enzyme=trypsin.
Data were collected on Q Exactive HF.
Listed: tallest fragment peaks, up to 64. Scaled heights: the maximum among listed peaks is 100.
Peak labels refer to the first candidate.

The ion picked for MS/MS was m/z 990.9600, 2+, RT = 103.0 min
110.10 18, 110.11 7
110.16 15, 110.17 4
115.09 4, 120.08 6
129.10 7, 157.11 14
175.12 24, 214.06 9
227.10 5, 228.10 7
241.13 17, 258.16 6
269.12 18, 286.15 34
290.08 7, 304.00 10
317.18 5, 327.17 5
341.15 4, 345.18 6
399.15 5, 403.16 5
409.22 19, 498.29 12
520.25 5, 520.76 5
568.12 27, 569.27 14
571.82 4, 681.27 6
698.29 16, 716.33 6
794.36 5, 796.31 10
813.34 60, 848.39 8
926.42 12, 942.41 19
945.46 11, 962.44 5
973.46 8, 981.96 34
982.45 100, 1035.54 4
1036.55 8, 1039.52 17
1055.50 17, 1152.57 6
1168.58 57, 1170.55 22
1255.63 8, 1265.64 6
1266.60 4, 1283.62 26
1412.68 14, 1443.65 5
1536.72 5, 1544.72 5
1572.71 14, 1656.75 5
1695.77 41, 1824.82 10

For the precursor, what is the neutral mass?
1979.905 Da, i.e. (m/z − 1.00728) × 2.

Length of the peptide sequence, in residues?
16 residues long.

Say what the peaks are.
ion	m/z
Imm-F	120.08
y1-H2O+	157.11
y1+	175.12
internal EP	227.10
a2+	258.16
b2-NH3+	269.12
b2+	286.15
internal C[Carbamidomethyl]E	290.08
y3+	409.22
b9++	520.25
b9++ 13C	520.76
b5+	569.27
y5-NH3+	681.27
y5+	698.29
y6-NH3+	794.36
b7-NH3+	796.31
b7+	813.34
y14++	848.39
b8+	926.42
y7+	942.41
precursor-H2O++	981.96
precursor-NH3++	982.45
y8+	1055.50
y9+	1168.58
b10+	1170.55
b11-NH3+	1266.60
b11+	1283.62
b12+	1443.65
b13+	1572.71
y14+	1695.77
y15+	1824.82

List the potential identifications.
REPGEEDIIMIC[Carbamidomethyl]EFSR - confident, 99%

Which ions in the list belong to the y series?
y1, y3, y5, y7, y8, y9, y14 and y15.

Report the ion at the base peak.
Identity of m/z 982.45: precursor-NH3++ - the whole peptide after loss of ammonia.

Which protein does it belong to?
CheW-like protein (HCCG_01829, A0ABN0BCV4), residues 101 to 116; it is shared, with other genes numbering 1.